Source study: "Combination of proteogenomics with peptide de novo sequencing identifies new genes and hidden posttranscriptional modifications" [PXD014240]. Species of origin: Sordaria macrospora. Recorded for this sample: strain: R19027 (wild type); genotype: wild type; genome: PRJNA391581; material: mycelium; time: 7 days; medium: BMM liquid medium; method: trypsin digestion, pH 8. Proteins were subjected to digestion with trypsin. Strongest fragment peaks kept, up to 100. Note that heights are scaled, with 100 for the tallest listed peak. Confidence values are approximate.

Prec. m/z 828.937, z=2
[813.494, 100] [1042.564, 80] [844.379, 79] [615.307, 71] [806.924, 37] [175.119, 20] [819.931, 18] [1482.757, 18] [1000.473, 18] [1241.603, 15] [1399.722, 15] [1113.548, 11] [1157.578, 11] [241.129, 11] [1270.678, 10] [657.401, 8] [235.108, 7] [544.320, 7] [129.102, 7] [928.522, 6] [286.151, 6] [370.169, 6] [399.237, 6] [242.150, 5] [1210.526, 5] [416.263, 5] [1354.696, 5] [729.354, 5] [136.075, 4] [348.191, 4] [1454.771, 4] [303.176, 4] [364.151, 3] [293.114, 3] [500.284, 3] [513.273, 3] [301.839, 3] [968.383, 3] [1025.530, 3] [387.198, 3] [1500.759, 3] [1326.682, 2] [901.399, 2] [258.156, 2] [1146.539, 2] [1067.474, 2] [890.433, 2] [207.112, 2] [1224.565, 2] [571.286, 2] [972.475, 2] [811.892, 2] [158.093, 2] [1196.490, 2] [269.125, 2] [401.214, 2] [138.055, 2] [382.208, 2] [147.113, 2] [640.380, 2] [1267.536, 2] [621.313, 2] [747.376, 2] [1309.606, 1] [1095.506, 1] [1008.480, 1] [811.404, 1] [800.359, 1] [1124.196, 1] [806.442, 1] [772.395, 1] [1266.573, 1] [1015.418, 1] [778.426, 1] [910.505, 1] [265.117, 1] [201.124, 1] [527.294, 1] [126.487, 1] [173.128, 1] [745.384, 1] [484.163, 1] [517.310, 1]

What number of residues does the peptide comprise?
Peptide length = 14 residues.

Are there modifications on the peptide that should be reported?
Modifications to report: none.

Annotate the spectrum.
158.093 (y1-NH3), 175.119 (y1), 241.129 (b2-NH3), 242.150 (LQ internal), 258.156 (b2), 286.151 (y2-NH3), 303.176 (y2), 370.169 (b3-NH3), 387.198 (b3), 399.237 (y3-NH3), 416.263 (y3), 500.284 (b4), 513.273 (y9-NH3(2+)), 527.294 (y4-NH3), 544.320 (y4), 615.307 (b5), 621.313 (b11(2+)), 640.380 (y5-NH3), 657.401 (y5), 729.354 (b6), 778.426 (y13(2+)), 813.494 (y7), 819.931 (precursor-H2O(2+)), 844.379 (b7), 901.399 (b8), 910.505 (y8-H2O), 928.522 (y8), 972.475 (a9), 1000.473 (b9), 1025.530 (y9-NH3), 1042.564 (y9), 1113.548 (b10), 1157.578 (y10), 1241.603 (b11), 1270.678 (y11), 1354.696 (b12), 1399.722 (y12), 1482.757 (b13)

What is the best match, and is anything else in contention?
TRELDNDGVLQLQR
Match probability: 0.99

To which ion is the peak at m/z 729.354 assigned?
m/z 729.354 is due to b6, that is, the first 6 residues (TRELDN), charge 1+.